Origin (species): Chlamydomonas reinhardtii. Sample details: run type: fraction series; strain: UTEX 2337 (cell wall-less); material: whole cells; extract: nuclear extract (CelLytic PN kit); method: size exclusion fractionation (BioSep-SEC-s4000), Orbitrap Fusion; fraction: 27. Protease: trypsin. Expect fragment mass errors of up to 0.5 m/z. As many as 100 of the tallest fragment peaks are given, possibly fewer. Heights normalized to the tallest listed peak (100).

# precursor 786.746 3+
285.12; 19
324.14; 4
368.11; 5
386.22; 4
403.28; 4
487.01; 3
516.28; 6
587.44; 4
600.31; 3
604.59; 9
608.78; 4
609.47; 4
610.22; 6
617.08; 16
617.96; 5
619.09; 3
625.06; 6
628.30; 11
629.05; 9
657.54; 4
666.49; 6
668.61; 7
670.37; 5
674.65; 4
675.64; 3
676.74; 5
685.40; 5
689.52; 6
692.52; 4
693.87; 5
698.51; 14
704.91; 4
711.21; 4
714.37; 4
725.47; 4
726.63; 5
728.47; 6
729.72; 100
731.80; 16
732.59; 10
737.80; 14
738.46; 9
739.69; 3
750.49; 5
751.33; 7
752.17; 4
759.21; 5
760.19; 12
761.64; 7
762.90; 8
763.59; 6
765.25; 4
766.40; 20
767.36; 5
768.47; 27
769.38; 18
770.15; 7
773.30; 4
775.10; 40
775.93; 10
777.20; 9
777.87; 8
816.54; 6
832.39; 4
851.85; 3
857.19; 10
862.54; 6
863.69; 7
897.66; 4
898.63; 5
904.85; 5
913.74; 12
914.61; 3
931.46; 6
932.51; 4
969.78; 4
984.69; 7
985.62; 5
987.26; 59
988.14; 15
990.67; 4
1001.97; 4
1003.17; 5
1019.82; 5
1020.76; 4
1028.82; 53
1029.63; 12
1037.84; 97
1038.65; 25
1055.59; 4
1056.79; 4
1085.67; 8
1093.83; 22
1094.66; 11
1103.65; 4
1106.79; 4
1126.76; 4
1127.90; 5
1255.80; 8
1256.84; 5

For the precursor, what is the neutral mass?
Applying (m/z − 1.00728) × 3 yields 2357.216 Da.

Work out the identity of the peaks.
403.28 (y4); 516.28 (y5 +L); 816.54 (y7 +HY); 931.46 (y8 +D); 1255.80 (y11 +PVK); 728.47 (y13^2 +SL); 857.19 (y15^2 +EQ); 913.74 (y16^2 +L); 987.26 (y17^2 +F); 1037.84 (y18^2 +T); 737.80 (y19^3 +H); 285.12 (b2 +FH); 775.10 (b6); 1103.65 (b9 +QSL); 1028.82 (y18-H2O^2); 762.90 (b13-H2O^2); 628.30 (y11^2 or b5-H2O); 775.93 (b6 M+1); 932.51 (y8 M+1); 1256.84 (y11 M+1)

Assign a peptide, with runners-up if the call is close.
1. FHTFLEQSLPVKDHYLAQGK - confident, 99%

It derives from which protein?
adenylate kinase (CHLRE_01g029750v5, A0A2K3E6L7), residues 1284 to 1303.